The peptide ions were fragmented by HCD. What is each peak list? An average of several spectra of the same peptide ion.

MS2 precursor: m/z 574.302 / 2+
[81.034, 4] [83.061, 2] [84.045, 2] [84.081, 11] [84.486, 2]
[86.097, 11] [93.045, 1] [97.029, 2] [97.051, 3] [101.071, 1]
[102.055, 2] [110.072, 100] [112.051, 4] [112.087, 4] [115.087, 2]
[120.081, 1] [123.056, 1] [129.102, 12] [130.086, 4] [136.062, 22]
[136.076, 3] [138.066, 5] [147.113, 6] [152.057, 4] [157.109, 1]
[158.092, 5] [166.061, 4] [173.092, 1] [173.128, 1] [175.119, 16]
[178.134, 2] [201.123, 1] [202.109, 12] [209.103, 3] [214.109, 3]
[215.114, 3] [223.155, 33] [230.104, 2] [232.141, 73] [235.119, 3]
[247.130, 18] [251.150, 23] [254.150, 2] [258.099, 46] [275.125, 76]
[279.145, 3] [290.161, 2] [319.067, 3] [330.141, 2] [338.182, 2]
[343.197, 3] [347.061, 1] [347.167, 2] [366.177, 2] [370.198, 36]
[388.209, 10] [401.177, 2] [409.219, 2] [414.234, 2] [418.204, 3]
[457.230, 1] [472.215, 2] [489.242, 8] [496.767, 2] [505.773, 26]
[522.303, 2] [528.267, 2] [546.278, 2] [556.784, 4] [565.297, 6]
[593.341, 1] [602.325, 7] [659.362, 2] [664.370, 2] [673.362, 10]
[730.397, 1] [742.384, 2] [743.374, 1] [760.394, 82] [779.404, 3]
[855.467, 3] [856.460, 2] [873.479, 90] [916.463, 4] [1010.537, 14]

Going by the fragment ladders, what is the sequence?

Neutral precursor mass: 1146.589 Da, from m/z 574.302 at charge 2+.

The y ions, taken from the C-terminus, build up from water plus a proton (19.018):
y1 175.119: +156.101 = R
y2 232.141: +57.022 = G
y3 347.167: +115.026 = D
y4 418.204: +71.037 = A
y5 489.242: +71.038 = A
y6 602.325: +113.083 = L/I
y7 673.362: +71.037 = A
y8 760.394: +87.032 = S
y9 873.479: +113.085 = L/I
y10 1010.537: +137.058 = H
Whole peptide (MH+) minus the last y ion: 137.06 = H

b ions, from the N-terminus, starting at a proton (1.007):
b2 275.125: +274.118 = a gap consistent with H + H
b3 388.209: +113.084 = L/I
b5 546.278: +158.069 = a mass that would fit A + S, or G + T
b6 659.362: +113.084 = L/I
b7 730.397: +71.035 = A
b? 916.463: +186.066 = a mass that would fit W, or A + D, or E + G
Taking water and the last b ion from MH+ leaves 213.12 = a mass that would fit G + R, or N + V

The match is HHISALAADGR (calculated mass 1146.589 Da). The ladders do not distinguish L from I.

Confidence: confident
Peak labels:
y1 175.119
y2 232.141
y3 347.167
y4 418.204
y5 489.242
y6 602.325
y7 673.362
y8 760.394
y9 873.479
y10 1010.537
y10^2 505.773
b2 275.125
b3 388.209
b5 546.278
b6 659.362
b7 730.397
b9 916.463
y1-H2O 157.109
y1-NH3 158.092
y2-NH3 215.114
y3-NH3 330.141
y4-NH3 401.177
y5-NH3 472.215
y8-H2O 742.384
y8-NH3 743.374
y9-H2O 855.467
y9-NH3 856.460
y10-H2O^2 496.767
b3-H2O 370.198
b4-H2O 457.230
b5-H2O 528.267
a2 247.130
parent-H2O^2 565.297
internal IS-CO 173.128
internal IS 201.123
internal HI-CO 223.155
internal HI 251.150
internal HIS 338.182
internal SALA 343.197
internal HISA 409.219
imm L/I 86.097
imm H 110.072
imm R-NH3 112.087